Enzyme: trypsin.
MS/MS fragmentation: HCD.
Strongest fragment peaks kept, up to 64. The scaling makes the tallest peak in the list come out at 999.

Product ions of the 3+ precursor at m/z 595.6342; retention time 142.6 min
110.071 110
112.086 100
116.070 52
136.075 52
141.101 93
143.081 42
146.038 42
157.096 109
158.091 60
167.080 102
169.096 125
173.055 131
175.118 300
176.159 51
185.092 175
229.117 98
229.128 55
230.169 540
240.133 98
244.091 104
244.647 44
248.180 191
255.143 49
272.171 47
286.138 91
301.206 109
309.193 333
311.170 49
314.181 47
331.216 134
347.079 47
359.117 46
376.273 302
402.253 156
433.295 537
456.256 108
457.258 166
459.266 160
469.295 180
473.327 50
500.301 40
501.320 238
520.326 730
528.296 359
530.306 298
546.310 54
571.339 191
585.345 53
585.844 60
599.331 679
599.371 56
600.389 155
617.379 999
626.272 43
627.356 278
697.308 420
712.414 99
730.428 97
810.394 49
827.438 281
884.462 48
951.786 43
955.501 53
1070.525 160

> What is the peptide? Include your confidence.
{"[TMT6plex]-TGS[Phospho]AALDGADPSGK[TMT6plex]": "98%"}

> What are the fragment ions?
143.08 (AA internal) | 157.10 (PS-CO internal) | 167.08 (PS-H2O internal) | 173.06 (DG internal) | 185.09 (PS internal) | 229.12 (LD internal) | 230.17 (cleaved tag) | 244.09 (DGA internal) | 286.14 (LDG internal) | 309.19 (y4(2+)) | 331.22 (b1) | 359.12 (DGAD internal) | 376.27 (y1) | 433.30 (y2) | 457.26 (b3-H3PO4) | 520.33 (y3) | 528.30 (b4-H3PO4) | 599.33 (b5-H3PO4) | 599.37 (y4-H2O) | 617.38 (y4) | 626.27 (b4) | 697.31 (b5) | 712.41 (b6-H3PO4) | 810.39 (b6) | 827.44 (b7-H3PO4) | 884.46 (b8-H3PO4) | 955.50 (b9-H3PO4) | 1070.53 (b10-H3PO4)

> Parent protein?
ABC transporter domain-containing protein (CHLRE_04g224500v5, A0A2K3DUH3), residues 545 to 558.